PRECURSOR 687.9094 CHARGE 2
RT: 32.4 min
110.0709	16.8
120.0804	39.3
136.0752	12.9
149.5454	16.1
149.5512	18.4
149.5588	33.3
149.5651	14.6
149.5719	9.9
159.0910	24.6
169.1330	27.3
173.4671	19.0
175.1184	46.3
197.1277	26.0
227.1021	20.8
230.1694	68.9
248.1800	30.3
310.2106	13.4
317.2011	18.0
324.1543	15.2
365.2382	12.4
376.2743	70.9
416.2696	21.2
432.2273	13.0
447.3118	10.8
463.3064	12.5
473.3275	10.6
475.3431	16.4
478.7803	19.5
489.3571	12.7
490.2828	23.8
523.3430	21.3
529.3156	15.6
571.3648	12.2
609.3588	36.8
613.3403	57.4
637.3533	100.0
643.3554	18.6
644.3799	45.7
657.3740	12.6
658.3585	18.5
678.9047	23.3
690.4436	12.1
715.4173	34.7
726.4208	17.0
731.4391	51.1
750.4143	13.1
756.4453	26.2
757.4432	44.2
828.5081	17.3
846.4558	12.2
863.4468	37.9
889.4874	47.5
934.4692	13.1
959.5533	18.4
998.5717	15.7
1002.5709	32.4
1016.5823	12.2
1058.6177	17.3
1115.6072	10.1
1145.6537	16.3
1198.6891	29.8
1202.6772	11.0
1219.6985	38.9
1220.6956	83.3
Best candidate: (+229.16)-SVIDALTSIAR (prob. 99%)
Modifications: a TMT 6/10/11-plex tag on the N-terminus
Chemical formula: C57[13C]4H108N15[15N]O19
Monoisotopic mass: 1373.8081 Da
Explained intensity: 23%
Bonds covered: 7 of 10
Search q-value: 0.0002
From protein: Mitochondrial 2-oxoglutarate/malate carrier protein (CTHT_0042630, G0SAK7)
Position in protein: 169-179
Organism: Chaetomium thermophilum
Measured neutral mass: 1373.804 Da
Peak labels:
175.1184 → y1
731.4391 → y7
959.5533 → y9
1058.6177 → y10
317.2011 → b1
416.2696 → b2
644.3799 → b4
715.4173 → b5
828.5081 → b6
1016.5823 → b8
998.5717 → b8-H2O
678.9047 → parent-H2O²⁺
230.1694 → tag ion

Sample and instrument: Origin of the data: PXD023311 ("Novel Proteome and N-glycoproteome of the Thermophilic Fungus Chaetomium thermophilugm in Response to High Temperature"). Species: Thermochaetoides thermophila. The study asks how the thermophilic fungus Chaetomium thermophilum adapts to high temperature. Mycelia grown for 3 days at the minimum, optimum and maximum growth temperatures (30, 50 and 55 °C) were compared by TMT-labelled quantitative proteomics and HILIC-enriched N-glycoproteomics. Recorded for this sample: strain: CGMCC 3.17990; material: mycelium; medium: CCM medium; time: 3 days growth; temperature: 30, 50 and 55 °C mixed in one TMT set; fraction: 10. The protein sample was treated with trypsin for digestion. The fragmentation method was HCD, and the measurements were made on Q Exactive Plus.